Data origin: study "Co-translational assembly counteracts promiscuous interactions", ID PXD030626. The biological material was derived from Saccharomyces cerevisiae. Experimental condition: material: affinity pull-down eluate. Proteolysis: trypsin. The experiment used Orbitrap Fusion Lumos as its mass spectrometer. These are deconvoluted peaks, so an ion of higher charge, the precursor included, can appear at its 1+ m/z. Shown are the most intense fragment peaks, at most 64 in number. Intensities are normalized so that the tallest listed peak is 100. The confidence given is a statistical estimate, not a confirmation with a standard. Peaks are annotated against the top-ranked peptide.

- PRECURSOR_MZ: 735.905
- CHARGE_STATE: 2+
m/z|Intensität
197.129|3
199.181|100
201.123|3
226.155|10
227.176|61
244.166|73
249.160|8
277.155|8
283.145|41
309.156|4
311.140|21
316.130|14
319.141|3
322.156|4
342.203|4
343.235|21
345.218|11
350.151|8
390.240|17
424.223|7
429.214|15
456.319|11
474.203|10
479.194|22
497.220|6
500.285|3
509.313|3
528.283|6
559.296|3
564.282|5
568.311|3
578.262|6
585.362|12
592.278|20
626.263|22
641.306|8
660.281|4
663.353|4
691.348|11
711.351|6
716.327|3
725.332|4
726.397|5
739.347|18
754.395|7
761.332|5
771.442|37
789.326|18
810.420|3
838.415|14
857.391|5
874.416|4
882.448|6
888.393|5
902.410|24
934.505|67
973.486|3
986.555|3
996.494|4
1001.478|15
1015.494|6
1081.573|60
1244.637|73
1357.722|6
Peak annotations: 244.17 -> y2, 343.24 -> y3, 456.32 -> y4, 585.36 -> y5, 771.44 -> y6, 934.51 -> y7, 1081.57 -> y8, 1244.64 -> y9, 1357.72 -> y10, 227.18 -> b2, 390.24 -> b3, 1015.49 -> b7, 226.16 -> y2-H2O, 199.18 -> a2, 197.13 -> int(VP), 249.16 -> int(LY-CO), 277.16 -> int(LY), 283.15 -> int(YF-CO), 311.14 -> int(YF), 316.13 -> int(WE), 322.16 -> int(YW-CO), 342.20 -> int(EIV), 350.15 -> int(YW), 424.22 -> int(LYF), 429.21 -> int(WEI), 474.20 -> int(YFY), 479.19 -> int(YWE), 497.22 -> int(FYW), 528.28 -> int(WEIV), 592.28 -> int(YWEI), 626.26 -> int(FYWE), 660.28 -> int(YFYW)
Sequences that fit:
* LLYFYWEIVPK, probability 0.99
Modifications: none
Calculated monoisotopic mass: 1469.7959 Da
Share of listed intensity explained: 78%
Bond coverage: 9 of 10
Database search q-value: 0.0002
From protein: Coatomer subunit beta (SEC26, P41810)
Position in protein: 79-89
Taxon: Saccharomyces cerevisiae
Neutral mass: 1469.795 Da